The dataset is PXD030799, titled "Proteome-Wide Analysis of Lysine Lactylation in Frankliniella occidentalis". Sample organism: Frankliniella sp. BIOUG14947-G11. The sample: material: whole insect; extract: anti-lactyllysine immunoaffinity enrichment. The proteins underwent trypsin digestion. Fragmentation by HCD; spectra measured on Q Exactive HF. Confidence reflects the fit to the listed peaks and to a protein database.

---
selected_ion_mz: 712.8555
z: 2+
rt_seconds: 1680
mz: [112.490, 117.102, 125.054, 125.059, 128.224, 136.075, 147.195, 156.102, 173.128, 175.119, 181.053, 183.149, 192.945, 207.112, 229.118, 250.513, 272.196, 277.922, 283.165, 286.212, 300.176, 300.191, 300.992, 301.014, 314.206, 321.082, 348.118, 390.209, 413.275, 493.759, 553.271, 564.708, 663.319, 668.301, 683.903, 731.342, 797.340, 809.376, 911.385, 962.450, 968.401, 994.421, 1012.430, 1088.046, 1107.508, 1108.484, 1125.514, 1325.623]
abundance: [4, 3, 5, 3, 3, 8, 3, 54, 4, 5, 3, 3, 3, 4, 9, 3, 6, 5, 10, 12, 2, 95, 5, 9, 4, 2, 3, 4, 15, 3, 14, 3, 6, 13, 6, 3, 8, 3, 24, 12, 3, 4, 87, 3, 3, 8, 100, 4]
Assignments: 175.119 y1, 390.209 y3, 553.271 y4, 668.301 y5, 797.340 y6, 911.385 y7, 1012.430 y8, 1125.514 y9, 1325.623 y10, 663.319 y10 2+, 300.191 b2, 413.275 b3, 994.421 y8-H2O, 1107.508 y9-H2O, 1108.484 y9-NH3, 283.165 b2-NH3, 272.196 a2, 286.212 int K(lac)I-CO, 314.206 int K(lac)I, 136.075 imm Y
ID: VK(lac)ITNEDYNTR (very likely)
PTMs: lactylation on K2
Molecular formula: C60H97N17O23
Monoisotopic mass: 1423.6943 Da
Error: +1.5 ppm
Observed mass: 1423.696 Da